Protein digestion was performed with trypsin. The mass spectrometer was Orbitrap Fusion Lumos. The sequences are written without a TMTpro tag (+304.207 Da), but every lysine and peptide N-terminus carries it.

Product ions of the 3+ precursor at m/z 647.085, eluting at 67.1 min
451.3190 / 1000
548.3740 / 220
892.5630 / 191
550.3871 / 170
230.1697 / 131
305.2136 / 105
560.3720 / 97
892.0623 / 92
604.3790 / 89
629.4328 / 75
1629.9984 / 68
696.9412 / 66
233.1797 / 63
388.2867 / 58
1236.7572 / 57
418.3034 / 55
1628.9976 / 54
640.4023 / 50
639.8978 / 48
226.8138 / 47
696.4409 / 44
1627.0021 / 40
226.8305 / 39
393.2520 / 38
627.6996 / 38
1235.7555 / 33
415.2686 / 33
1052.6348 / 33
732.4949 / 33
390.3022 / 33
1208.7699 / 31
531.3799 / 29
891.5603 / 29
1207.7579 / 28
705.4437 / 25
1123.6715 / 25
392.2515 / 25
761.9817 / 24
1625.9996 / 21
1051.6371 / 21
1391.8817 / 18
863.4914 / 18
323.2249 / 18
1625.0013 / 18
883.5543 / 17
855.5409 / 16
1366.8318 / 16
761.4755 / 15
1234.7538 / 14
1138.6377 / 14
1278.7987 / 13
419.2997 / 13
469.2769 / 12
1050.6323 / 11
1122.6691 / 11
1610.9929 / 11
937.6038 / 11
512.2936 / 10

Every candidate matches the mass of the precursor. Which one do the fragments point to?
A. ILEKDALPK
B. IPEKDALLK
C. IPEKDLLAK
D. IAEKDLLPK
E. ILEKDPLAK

Answer: A, ILEKDALPK.

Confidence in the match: high, 99%
Marked peaks: 305.2136 [intact tag] | 390.3022 [a1] | 418.3034 [b1] | 451.3190 [y1] | 531.3799 [b2] | 548.3740 [y2] | 604.3790 [b5²⁺] | 639.8978 [b6²⁺] | 640.4023 [y6²⁺] | 696.4409 [b7²⁺] | 696.9412 [b7²⁺ 13C] | 732.4949 [y4] | 761.4755 [y8²⁺] | 761.9817 [y8²⁺ 13C] | 1207.7579 [b5] | 1208.7699 [b5 13C] | 1278.7987 [b6] | 1391.8817 [b7]